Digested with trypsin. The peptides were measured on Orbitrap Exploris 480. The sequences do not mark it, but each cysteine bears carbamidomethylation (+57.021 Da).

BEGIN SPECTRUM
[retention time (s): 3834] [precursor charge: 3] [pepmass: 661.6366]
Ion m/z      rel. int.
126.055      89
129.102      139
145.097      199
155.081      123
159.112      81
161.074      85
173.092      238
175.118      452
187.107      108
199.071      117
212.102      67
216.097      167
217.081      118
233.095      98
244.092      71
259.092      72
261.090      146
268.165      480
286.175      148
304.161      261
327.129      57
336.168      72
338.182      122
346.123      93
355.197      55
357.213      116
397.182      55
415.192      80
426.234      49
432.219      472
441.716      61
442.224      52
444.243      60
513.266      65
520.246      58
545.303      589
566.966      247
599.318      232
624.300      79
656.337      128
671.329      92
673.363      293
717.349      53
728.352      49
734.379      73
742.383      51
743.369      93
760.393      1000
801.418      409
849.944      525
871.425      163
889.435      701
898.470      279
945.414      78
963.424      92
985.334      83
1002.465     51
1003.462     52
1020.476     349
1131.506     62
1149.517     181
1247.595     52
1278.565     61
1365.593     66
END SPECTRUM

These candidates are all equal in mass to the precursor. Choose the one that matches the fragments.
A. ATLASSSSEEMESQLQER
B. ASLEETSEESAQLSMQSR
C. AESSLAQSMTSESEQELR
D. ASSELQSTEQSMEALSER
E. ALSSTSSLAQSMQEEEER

ATLASSSSEEMESQLQER, choice A. Matched b and y ion counts: 16 for A, 1 for B, 2 for C, 2 for D and 2 for E.

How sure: 0.99
Assigned peaks: y(6)+ at 760.393, y(7)+ at 889.435, y(4)+ at 545.303, b(3)-H2O+ at 268.165, y(3)+ at 432.219, y(1)+ at 175.118, y(8)+ at 1020.476, y(5)+ at 673.363, y(2)+ at 304.161, b(2)+ at 173.092, a(2)+ at 145.097, y(9)+ at 1149.517, SQ internal at 216.097, y(7)-H2O+ at 871.425, b(3)+ at 286.175, EM internal at 261.090, y(5)-NH3+ at 656.337, b(2)-H2O+ at 155.081, SE internal at 217.081, SE-H2O internal at 199.071, b(4)+ at 357.213, EM-CO internal at 233.095, SEE internal at 346.123, y(6)-NH3+ at 743.369, b(10)+ at 963.424, y(3)-NH3+ at 415.192, b(10)-H2O+ at 945.414, EE internal at 259.092, y(11)+ at 1365.593, b(6)-H2O+ at 513.266, y(9)-H2O+ at 1131.506, y(10)+ at 1278.565, b(5)+ at 444.243, y(8)-H2O+ isotope at 1003.462, y(8)-H2O+ at 1002.465, y(6)-H2O+ at 742.383, b(5)-H2O+ at 426.234